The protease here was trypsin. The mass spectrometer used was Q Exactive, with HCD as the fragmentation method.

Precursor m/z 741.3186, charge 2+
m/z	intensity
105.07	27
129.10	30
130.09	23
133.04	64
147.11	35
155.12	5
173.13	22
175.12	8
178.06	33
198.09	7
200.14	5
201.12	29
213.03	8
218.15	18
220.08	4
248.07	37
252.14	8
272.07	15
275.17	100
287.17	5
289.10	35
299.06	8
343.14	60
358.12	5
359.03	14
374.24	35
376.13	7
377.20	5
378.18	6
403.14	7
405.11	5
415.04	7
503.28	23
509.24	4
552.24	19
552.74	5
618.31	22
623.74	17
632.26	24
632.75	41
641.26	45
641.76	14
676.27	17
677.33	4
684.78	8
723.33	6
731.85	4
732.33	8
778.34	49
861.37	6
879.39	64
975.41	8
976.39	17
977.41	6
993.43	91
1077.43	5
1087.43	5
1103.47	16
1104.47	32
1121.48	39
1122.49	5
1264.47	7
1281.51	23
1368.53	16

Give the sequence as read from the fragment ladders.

Precursor at m/z 741.3186 and 2+, hence neutral mass 1480.623 Da.

y series from the C-terminal end, starting value H2O + H+ (19.018):
y1 147.11: +128.09 = K
y2 218.15: +71.04 = A
y3 275.17: +57.02 = G
y4 374.24: +99.07 = V
y5 503.28: +129.04 = E
y6 618.31: +115.03 = D
y7 778.34: +160.03 = C(+57.02)
y8 879.39: +101.05 = T
y9 993.43: +114.04 = N
y10 1121.48: +128.05 = Q
y11 1281.51: +160.03 = C(+57.02)
y12 1368.53: +87.02 = S
Final y -> MH+: 113.10 = L/I

b ladder from the N-terminus, baseline proton = 1.007:
b2 201.12: +200.11 = a gap (could be L/I + S, or T + V, in either order)
b 1264.47: +1063.35 = a stretch that the mass alone does not identify
Step from the last b ion to MH+ less water: 199.15 = a gap (could be A + K, in either order)

Result: ISC[Carbamidomethyl]QNTC[Carbamidomethyl]DEVGAK, 1480.629 Da (calculated). Note that the steps do not separate L from I.

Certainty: firm, 99%
Explained peaks: 129.10 (y1-18) | 130.09 (y1-17) | 133.04 (C(cam) immonium) | 147.11 (y1) | 173.13 (a2) | 200.14 (y2-18) | 201.12 (b2) | 218.15 (y2) | 220.08 (int SC[Carbamidomethyl]-28) | 248.07 (int SC[Carbamidomethyl]) | 275.17 (y3) | 289.10 (int C[Carbamidomethyl]Q) | 343.14 (b3-18) | 358.12 (int SC[Carbamidomethyl]Q-18) | 374.24 (y4) | 376.13 (int SC[Carbamidomethyl]Q) | 403.14 (int C[Carbamidomethyl]QN) | 405.11 (int C[Carbamidomethyl]DE) | 503.28 (y5) | 552.24 (y10-18^2+) | 552.74 (y10-17^2+) | 618.31 (y6) | 632.26 (y11-18^2+) | 632.75 (y11-17^2+) | 641.26 (y11^2+) | 676.27 (y12-17^2+) | 684.78 (y12^2+) | 732.33 (precursor-18^2+) | 778.34 (y7) | 861.37 (y8-18) | 879.39 (y8) | 975.41 (y9-18) | 976.39 (y9-17) | 993.43 (y9) | 1103.47 (y10-18) | 1104.47 (y10-17) | 1121.48 (y10) | 1264.47 (b11) | 1281.51 (y11) | 1368.53 (y12)